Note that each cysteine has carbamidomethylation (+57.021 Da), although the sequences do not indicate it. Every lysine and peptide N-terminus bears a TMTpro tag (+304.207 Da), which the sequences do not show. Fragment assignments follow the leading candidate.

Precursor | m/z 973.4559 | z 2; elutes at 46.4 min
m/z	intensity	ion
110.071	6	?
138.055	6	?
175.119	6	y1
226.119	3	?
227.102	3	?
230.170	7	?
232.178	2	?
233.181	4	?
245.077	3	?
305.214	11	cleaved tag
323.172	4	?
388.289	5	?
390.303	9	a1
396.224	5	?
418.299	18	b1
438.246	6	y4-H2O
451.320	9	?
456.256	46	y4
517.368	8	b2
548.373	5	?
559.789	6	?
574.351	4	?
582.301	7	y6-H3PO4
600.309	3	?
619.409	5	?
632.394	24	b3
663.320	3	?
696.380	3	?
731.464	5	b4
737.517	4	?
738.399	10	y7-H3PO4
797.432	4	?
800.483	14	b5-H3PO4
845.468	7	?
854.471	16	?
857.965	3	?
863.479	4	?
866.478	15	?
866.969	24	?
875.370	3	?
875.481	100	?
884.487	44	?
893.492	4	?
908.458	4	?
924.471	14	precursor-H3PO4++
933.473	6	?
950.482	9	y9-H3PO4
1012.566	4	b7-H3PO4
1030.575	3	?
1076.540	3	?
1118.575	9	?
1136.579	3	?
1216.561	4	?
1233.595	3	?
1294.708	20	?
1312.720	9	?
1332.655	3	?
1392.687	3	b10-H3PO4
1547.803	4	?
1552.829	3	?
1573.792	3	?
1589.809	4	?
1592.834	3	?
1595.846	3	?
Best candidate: LVDVS(+79.97)PDRGS(+79.97)PPSR
Probability correct: 0.90
Also possible: LVDVS(+79.97)PDRGSPPS(+79.97)R (0.05)
Modifications: phosphorylation on S5 and phosphorylation on S10 | Formula: C70[13C]7H131N21[15N]2O31P2 | Error: -3.1 ppm | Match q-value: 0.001 | Protein match: G2 and S phase-expressed protein 1 (GTSE1, Q9NYZ3) | Residues: 590-603 | Measured neutral mass: 1944.897 Da | Residues the ladder does not order: S5-S10, P11-S13

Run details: Derived from Homo sapiens. The study asks how 3D spheroid culture, which mimics malignant peritoneal effusion, changes the proteome and phosphoproteome of high grade endometrial carcinoma cells, and whether the kinase MAPK14 (p38a) is needed for these changes. Wild type and MAPK14 knockout HEC-50B cells were grown as 2D monolayers or 3D spheroids for 12 days in biological triplicate, then TMTpro 16plex labelled and pooled. These runs are the phosphopeptide-enriched fractions of the pooled plex. Conditions of this sample: strain: HEC-50B; material: cells; time: 12 days culture; extract: phosphopeptides (Fe-NTA enrichment); mixed conditions: wild type and MAPK14 knockout, 2D monolayer and 3D spheroid; fraction: 1. Digestion enzyme: trypsin. The mass spectrometer used was Orbitrap Exploris 480, with HCD as the fragmentation method.